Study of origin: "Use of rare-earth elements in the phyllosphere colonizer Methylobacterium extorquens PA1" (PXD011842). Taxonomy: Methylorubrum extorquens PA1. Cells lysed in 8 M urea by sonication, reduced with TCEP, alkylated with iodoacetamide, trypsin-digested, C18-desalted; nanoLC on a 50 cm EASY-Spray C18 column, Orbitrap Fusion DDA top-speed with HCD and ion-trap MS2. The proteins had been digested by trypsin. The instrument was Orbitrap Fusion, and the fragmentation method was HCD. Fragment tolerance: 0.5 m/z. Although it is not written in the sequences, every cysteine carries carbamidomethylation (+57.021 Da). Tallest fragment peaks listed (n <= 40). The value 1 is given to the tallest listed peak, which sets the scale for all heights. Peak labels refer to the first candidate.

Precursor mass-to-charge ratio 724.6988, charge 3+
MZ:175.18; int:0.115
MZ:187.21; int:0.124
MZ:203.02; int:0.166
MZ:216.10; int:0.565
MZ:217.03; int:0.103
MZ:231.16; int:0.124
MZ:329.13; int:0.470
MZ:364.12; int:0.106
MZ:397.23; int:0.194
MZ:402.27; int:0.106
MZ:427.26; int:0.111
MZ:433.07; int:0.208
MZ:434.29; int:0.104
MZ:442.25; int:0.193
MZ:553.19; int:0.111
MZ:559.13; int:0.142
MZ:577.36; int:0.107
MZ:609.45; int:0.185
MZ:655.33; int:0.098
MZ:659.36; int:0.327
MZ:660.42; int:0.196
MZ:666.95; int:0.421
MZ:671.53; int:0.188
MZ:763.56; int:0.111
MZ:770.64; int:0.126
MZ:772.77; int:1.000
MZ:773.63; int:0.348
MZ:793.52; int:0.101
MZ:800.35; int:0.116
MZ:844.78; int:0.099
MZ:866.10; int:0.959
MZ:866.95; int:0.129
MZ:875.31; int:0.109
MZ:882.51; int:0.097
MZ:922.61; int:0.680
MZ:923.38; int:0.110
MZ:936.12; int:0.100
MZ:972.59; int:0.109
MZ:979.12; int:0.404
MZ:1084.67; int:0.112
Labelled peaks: 175.18: y1 | 577.36: y4 | 763.56: y6 | 553.19: y9 2+ | 666.95: y11 2+ | 772.77: y13 2+ | 866.10: y14 2+ | 922.61: y15 2+ | 979.12: y16 2+ | 216.10: b2 | 329.13: b3 | 442.25: b4 | 875.31: y7-NH3
Best match: TNLIWPDVEIVEADMRDR
P(correct): 0.99
Modified residues: none; Mass error: +3.0 ppm; Explained intensity: 57%; Backbone bonds with an ion: 9 of 17; Residues the ladder does not order: T1-N2, P6-D7, V8-E9, I10-E12, A13-D14, M15-D17